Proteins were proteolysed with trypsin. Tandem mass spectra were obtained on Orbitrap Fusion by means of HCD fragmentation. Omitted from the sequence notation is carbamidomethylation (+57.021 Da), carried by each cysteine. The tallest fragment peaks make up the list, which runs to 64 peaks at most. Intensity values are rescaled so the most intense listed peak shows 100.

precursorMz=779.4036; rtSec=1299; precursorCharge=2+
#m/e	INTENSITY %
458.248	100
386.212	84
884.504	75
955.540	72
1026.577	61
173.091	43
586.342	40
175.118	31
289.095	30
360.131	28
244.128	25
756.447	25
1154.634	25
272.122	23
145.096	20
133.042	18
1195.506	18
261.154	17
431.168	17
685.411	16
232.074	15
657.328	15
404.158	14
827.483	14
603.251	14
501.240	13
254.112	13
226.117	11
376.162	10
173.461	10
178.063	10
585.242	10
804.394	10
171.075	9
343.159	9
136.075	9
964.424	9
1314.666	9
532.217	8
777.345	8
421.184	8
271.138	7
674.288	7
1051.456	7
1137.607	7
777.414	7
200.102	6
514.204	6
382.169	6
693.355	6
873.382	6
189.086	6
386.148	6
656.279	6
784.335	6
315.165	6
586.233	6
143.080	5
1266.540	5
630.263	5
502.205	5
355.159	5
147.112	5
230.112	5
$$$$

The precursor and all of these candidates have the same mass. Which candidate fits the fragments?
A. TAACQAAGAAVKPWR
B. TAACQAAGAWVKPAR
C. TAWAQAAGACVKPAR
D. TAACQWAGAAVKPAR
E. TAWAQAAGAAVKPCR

Chosen: A (TAACQAAGAAVKPWR).

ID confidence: almost certain, 99%
Annotated peaks: 133.04 is immonium C(cam); 143.08 is int AA; 145.10 is a2; 173.09 is b2; 175.12 is y1; 200.10 is int QA; 226.12 is b3-H2O; 232.07 is int AC; 244.13 is b3; 271.14 is int QAA; 289.10 is int CQ; 360.13 is int ACQ; 376.16 is a4; 386.15 is b4-H2O; 404.16 is b4; 431.17 is int AACQ; 458.25 is y3; 514.20 is b5-H2O; 532.22 is b5; 585.24 is b6-H2O; 586.34 is y4; 603.25 is b6; 656.28 is b7-H2O; 674.29 is b7; 685.41 is y5; 693.36 is y13^2; 756.45 is y6; 784.34 is b9-H2O; 827.48 is y7; 873.38 is b10; 884.50 is y8; 955.54 is y9; 1026.58 is y10; 1137.61 is y11-NH3; 1154.63 is y11; 1314.67 is y12